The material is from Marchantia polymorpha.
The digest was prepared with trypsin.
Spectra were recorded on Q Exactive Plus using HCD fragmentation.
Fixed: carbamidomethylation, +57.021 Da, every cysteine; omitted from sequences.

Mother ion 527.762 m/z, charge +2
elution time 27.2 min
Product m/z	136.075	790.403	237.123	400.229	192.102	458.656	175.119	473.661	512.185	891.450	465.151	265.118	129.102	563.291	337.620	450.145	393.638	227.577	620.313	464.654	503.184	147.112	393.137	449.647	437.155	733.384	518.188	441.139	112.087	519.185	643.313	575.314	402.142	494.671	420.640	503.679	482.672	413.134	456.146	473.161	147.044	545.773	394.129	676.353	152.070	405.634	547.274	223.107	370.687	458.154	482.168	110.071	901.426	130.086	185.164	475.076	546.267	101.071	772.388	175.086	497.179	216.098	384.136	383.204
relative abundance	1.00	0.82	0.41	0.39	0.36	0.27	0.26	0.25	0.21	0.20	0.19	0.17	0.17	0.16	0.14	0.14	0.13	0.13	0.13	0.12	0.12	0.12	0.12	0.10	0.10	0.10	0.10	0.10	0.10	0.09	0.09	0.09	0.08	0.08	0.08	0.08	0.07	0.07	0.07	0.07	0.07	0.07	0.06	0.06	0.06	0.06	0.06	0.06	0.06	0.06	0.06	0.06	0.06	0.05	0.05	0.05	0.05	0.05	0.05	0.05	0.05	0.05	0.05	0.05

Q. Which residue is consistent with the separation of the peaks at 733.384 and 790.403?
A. It works out to 57.019, which fits glycine (G) (residue mass 57.021).

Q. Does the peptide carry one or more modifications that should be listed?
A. No.

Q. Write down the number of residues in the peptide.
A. 10 residues long.

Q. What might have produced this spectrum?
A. {"YTGGTSELAR": 0.99}

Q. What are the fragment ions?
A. 112.09 -> imm R-NH3, 136.08 -> imm Y, 175.12 -> y1, 216.10 -> internal-TGG, 237.12 -> a2, 265.12 -> b2, 575.31 -> y5, 733.38 -> y7, 772.39 -> y8-H2O, 790.40 -> y8, 891.45 -> y9

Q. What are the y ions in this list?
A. y1, y5, y7, y8 and y9.

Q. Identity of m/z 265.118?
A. m/z 265.118: b2, the first 2 residues (YT), charge 1+.

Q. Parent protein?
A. Uncharacterized protein (AXG93_1774s1500, A0A176W1V1), residues 203 to 212.